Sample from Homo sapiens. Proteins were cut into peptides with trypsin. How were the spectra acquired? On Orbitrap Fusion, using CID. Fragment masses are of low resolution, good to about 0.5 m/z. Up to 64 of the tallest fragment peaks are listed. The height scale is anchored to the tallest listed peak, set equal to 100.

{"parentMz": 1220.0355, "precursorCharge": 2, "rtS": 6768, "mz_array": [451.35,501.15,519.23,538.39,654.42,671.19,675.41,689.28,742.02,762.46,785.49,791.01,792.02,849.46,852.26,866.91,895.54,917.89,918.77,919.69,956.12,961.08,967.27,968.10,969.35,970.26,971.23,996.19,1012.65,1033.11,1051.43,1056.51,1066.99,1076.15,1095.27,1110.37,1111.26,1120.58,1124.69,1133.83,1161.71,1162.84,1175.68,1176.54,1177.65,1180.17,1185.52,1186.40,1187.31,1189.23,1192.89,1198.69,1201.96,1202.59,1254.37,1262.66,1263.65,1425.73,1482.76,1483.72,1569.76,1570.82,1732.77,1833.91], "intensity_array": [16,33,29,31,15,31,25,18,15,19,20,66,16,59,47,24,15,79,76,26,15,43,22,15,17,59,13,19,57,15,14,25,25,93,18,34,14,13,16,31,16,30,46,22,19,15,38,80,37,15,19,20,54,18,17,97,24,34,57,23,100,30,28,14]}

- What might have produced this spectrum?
  (+42.01)-MDTESTYSGYSYYSSHSK(+304.21) [0.99]

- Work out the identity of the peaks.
  y1 = 451.35, y2 = 538.39, y3 = 675.41, y4 = 762.46, y5 = 849.46, y6 = 1012.65, y7 = 1175.68, y8 = 1262.66, y9 = 1425.73, y10 = 1482.76, y10++ = 742.02, y11 = 1569.76, y11++ = 785.49, y12 = 1732.77, y12++ = 866.91, y13 = 1833.91, y13++ = 917.89, y14++ = 961.08, y16++ = 1076.15, y17++ = 1133.83, b4 = 519.23, y16-H2O++ = 1066.99, y17-H2O++ = 1124.69, b4-H2O = 501.15, b6-H2O = 689.28, b7-H2O = 852.26, y7 isotope = 1176.54, y8 isotope = 1263.65, y10 isotope = 1483.72, y11 isotope = 1570.82

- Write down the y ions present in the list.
  y1, y2, y3, y4, y5, y6, y7, y8, y9, y10, y11, y12, y13, y14, y16 and y17.

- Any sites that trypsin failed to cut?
  Zero missed sites.

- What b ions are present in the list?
  b4.